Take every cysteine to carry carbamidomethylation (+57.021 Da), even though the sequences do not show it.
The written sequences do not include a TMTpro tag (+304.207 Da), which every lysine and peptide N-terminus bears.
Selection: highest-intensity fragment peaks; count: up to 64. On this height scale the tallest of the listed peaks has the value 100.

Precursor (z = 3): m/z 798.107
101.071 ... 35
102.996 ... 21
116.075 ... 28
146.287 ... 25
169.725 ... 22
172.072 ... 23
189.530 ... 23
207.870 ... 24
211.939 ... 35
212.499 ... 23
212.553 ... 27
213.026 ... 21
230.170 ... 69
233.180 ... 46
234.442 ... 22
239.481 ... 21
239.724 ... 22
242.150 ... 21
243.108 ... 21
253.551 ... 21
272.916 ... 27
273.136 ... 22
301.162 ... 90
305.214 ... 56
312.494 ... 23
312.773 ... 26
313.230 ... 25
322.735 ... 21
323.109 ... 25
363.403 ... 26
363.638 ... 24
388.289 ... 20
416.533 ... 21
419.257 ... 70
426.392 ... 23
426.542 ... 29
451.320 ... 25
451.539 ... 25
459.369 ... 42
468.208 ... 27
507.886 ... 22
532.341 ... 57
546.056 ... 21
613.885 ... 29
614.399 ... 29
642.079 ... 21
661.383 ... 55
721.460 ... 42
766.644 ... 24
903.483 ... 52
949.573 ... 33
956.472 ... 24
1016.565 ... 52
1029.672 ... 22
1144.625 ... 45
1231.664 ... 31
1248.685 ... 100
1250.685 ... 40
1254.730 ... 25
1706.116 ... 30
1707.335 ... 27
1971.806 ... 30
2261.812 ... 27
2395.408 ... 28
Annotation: 451.320 y1, 721.460 y3, 949.573 y5, 1248.685 y8, 419.257 b1, 532.341 b2, 661.383 b3, 903.483 b6, 1016.565 b7, 1144.625 b8, 1231.664 y8-NH3, 242.150 int GAL, 243.108 int NGA, 101.071 imm Q, 305.214 cleaved tag
Likeliest peptide: NLENGALQPSDLDRNK
Certainty: 99%
Runners-up: none found
Theoretical neutral mass: 2391.3003 Da; Explained intensity: 34%; Bonds covered: 9 of 15; Species: Homo sapiens; Measured neutral mass: 2391.299 Da; Order taken from the database: N4-A6, P9-D11, L12-D13, R14-N15

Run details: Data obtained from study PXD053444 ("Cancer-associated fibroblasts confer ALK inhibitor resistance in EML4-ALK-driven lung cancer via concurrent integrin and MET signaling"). Species of origin: Homo sapiens. Urea lysis, reduction/alkylation, Lys-C digestion, TMTpro 16-plex labelling, pooling, high-pH reversed-phase fractionation into 24 concatenated fractions; nanoLC C18 120-min gradient, Q Exactive HF-X, top-20 DDA. Experimental condition: run type: fraction series; extract: whole proteome (no phospho-enrichment); tmt channels: vehicle (DMSO) or ALK inhibitor (AL1), monoculture or coculture with fibroblasts, 4 replicates each; fraction: 11. Peptide fragmentation: HCD.